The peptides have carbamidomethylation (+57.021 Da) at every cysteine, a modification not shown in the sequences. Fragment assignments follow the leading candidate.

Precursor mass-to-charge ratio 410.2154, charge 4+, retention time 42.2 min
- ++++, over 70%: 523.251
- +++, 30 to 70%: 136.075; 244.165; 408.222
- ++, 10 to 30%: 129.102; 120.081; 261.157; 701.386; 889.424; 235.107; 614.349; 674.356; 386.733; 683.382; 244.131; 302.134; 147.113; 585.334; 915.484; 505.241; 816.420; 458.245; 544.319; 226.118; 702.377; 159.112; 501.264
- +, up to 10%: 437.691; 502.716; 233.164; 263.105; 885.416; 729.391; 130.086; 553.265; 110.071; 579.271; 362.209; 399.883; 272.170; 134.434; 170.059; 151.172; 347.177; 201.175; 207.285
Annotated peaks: {"147.113": "y1 +K", "261.157": "y2 +N", "408.222": "y3 +F", "523.251": "y4 +D", "129.102": "b2 2+ +KK", "501.264": "b4 +DE", "614.349": "b5 +I", "701.386": "b6 +S", "915.484": "b8 +VD", "458.245": "b8 2+", "130.086": "y1-NH3", "244.131": "y2-NH3", "505.241": "y4-H2O", "683.382": "b6-H2O", "235.107": "DF-CO internal", "263.105": "DF internal", "302.134": "SVD internal", "120.081": "imm F"}
Peptide: KKDEISVDSLDFNK
Estimated probability: 0.99
Alternatives: nothing close
PTMs: none | Elemental formula: C71H116N18O26 | Theoretical neutral mass: 1636.8308 Da | Mass error: +1.0 ppm | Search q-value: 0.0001 | Neutral mass: 1636.832 Da

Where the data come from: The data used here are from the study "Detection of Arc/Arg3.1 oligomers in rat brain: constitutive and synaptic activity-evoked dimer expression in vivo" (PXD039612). Organism(s): Rattus norvegicus. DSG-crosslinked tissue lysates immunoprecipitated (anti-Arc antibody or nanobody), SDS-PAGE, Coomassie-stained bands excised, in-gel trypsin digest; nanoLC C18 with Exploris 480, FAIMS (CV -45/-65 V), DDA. Cleaved with trypsin. MS2 spectra: HCD, acquired on Orbitrap Exploris 480.